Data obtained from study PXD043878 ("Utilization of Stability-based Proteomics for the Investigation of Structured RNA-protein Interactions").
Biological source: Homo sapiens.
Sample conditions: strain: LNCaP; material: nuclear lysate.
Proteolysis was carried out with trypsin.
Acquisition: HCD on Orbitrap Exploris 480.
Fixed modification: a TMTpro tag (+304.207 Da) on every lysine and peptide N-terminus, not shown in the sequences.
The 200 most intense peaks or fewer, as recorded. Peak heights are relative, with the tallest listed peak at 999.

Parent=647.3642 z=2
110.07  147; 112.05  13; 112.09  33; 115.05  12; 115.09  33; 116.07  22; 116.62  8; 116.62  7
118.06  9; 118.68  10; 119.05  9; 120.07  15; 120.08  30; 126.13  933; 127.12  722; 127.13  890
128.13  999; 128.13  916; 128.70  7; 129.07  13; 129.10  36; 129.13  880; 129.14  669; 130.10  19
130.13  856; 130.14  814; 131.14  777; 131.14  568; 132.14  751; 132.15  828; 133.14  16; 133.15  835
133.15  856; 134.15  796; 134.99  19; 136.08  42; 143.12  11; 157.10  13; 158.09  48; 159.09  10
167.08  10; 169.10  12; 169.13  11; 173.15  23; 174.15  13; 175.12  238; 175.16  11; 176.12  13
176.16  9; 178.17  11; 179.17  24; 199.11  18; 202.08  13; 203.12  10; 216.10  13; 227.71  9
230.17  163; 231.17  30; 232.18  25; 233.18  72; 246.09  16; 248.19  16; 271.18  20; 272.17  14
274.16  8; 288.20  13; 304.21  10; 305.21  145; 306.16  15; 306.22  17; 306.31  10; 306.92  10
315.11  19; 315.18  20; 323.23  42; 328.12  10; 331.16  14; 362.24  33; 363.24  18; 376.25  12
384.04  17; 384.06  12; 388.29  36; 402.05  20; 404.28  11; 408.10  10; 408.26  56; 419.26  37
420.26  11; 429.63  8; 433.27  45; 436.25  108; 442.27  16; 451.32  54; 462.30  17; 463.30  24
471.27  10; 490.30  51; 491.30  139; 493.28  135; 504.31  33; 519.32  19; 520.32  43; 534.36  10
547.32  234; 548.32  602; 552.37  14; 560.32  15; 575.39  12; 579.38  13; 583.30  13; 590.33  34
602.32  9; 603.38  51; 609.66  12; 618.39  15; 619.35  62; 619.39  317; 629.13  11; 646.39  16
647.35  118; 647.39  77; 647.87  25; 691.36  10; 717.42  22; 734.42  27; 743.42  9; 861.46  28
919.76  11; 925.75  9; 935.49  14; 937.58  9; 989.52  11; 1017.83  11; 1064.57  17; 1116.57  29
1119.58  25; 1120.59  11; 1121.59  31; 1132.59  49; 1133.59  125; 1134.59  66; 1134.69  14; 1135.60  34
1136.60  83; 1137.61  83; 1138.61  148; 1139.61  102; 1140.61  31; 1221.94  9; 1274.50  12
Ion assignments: reporter ion at 128.13; reporter ion at 126.13; reporter ion at 128.13; reporter ion at 127.13; reporter ion at 129.13; reporter ion at 130.13; reporter ion at 133.15; reporter ion at 133.15; reporter ion at 132.15; reporter ion at 130.14; reporter ion at 134.15; reporter ion at 131.14; reporter ion at 132.14; reporter ion at 127.12; reporter ion at 129.14; reporter ion at 131.14; y(1) at 175.12; tag ion at 305.21; b(3) at 603.38; y(1)-NH3 at 158.09; b(1) at 433.27; R-NH3 immonium at 112.09; b(2) at 504.31; y(8) at 861.46; b(4) at 734.42; y(2)-NH3 at 271.18; tag ion 13C at 306.22; reporter ion at 133.14; y(5) at 560.32; b(6) at 935.49; y(2) at 288.20; y(1) 13C at 176.12; a(3) at 575.39; y(6) at 691.36
What it could be:
* QAVMNSALR, 90%
Calculated monoisotopic mass: 1292.7195 Da
Explained intensity: 75%
Protein: RNA-binding protein 7 (RBM7, Q9Y580)
Location: 144-152
Neutral mass: 1292.714 Da
Order not shown by the fragments: N5-S6